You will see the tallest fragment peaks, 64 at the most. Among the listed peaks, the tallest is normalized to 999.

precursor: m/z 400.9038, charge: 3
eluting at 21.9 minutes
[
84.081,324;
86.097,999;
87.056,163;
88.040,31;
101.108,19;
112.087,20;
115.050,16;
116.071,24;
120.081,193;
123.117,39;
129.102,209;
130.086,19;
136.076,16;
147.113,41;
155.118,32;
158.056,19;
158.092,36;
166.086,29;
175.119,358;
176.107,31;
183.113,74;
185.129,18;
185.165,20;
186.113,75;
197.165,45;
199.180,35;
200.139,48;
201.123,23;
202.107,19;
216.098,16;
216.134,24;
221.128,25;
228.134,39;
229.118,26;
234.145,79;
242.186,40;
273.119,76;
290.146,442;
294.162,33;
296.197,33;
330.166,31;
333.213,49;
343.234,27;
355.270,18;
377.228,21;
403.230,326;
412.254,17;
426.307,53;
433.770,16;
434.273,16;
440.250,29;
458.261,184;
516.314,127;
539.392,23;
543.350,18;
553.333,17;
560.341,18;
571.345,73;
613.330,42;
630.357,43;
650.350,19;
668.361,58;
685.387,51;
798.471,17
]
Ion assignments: 175.12 is y1 +R; 290.15 is y2 +D; 403.23 is y3 +I; 516.31 is y4 +L; 630.36 is y5 +N; 242.19 is b2 +KL; 343.23 is b3 +T; 458.26 is b4 +D; 571.35 is b5 +L; 685.39 is b6 +N; 798.47 is b7 +L; 158.09 is y1-NH3; 273.12 is y2-NH3; 613.33 is y5-NH3; 440.25 is b4-H2O; 553.33 is b5-H2O; 668.36 is b6-NH3; 101.11 is a1; 543.35 is a5; 200.14 is int. LN-CO; 201.12 is int. DL-CO; 228.13 is int. LN; 229.12 is int. DL; 330.17 is int. LTD; 84.08 is K-NH3 immonium; 86.10 is L/I immonium; 87.06 is N immonium; 88.04 is D immonium; 112.09 is R-NH3 immonium
Best match: KLTDLNLIDR (99%)
Modifications: none | Theoretical neutral mass: 1199.6874 Da | Precursor error: +1.8 ppm | Backbone bonds with an ion: 8 of 9 | Protein match: rRNA methylase (Cthe_0696, A3DDA2) | Order taken from the database: K1-L2

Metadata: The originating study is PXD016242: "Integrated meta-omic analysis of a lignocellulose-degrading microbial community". Conditions of this sample: organism: SEM1b microbial consortium (Ruminiclostridium thermocellum, Coprothermobacter proteolyticus, Methanothermobacter thermautotrophicus and others); material: cells from culture; medium: spruce cellulose medium; time: 13 h. Digested with trypsin. Acquisition: HCD on Q Exactive.